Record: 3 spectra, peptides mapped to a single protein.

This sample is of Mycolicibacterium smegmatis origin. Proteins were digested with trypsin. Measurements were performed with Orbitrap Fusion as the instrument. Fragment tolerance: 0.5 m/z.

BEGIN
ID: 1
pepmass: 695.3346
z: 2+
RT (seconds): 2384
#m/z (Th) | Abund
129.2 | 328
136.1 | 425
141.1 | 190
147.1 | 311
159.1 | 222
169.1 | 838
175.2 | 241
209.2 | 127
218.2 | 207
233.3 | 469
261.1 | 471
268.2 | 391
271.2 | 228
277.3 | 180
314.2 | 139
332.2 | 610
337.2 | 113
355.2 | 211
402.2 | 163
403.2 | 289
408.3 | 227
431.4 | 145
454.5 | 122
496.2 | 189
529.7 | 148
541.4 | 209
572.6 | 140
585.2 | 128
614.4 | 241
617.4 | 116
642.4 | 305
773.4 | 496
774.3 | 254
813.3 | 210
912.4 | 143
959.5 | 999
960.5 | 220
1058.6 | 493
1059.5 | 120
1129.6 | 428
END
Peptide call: YPAVWMTGEHAK
Certainty: confident, 99%
Interpreted peaks: y1 (147.1); y2 (218.2); y3 (355.2); y5 (541.4); y6 (642.4); y7 (773.4); y8 (959.5); y9 (1058.6); y9++ (529.7); y10 (1129.6); b2 (261.1); b3 (332.2); b4 (431.4); b5 (617.4); y1-H2O (129.2); y3-H2O (337.2); b3-H2O (314.2); a2 (233.3); a4 (403.2); W immonium (159.1); y7 13C (774.3); y8 13C (960.5); y9 13C (1059.5)

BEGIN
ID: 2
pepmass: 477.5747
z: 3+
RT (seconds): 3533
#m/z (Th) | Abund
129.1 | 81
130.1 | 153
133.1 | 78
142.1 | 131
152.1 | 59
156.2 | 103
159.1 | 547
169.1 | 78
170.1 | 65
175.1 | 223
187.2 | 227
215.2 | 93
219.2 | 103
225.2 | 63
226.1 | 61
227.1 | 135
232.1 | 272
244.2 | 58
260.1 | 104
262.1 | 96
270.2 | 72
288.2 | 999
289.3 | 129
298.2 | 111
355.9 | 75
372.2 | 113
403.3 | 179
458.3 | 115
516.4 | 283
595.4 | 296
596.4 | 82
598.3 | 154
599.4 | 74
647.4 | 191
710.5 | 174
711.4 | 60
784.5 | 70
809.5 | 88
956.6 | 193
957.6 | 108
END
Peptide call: KNEPEWMLDIR
Certainty: confident, 99%
Interpreted peaks: y1 (175.1); y2 (288.2); y3 (403.3); y4 (516.4); y5 (647.4); b3 (372.2); b5 (598.3); b6 (784.5); b7++ (458.3); y2-H2O (270.2); b2-H2O (225.2); a2 (215.2); W immonium (159.1); b5 13C (599.4)

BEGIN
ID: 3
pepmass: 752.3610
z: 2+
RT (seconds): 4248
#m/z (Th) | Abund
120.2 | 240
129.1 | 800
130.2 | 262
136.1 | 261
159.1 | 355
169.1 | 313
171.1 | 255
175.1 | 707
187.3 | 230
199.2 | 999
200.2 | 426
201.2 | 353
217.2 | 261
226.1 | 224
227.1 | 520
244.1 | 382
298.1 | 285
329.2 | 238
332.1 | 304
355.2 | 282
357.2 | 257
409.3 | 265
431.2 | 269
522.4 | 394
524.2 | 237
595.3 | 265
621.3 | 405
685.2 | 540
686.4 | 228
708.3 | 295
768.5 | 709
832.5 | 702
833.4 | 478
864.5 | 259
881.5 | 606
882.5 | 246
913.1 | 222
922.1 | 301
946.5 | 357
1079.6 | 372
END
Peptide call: VSEDQLFYLM[Oxidation]SR
Certainty: confident, 99%
Interpreted peaks: y1 (175.1); y3 (409.3); y4 (522.4); y5 (685.2); y6 (832.5); y9++ (595.3); b2 (187.3); b4 (431.2); b2-H2O (169.1); b3-H2O (298.1); a2 (159.1); F immonium (120.2); Y immonium (136.1); y6 13C (833.4)

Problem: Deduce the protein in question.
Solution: FeS assembly protein SufB (sufB, A0QWZ9).

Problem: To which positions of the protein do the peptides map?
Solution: KNEPEWMLDIR (52-62), YPAVWMTGEHAK (311-322), VSEDQLFYLMSR (422-433).

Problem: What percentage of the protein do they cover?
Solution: Coverage by residue: 35 of 477 (7%).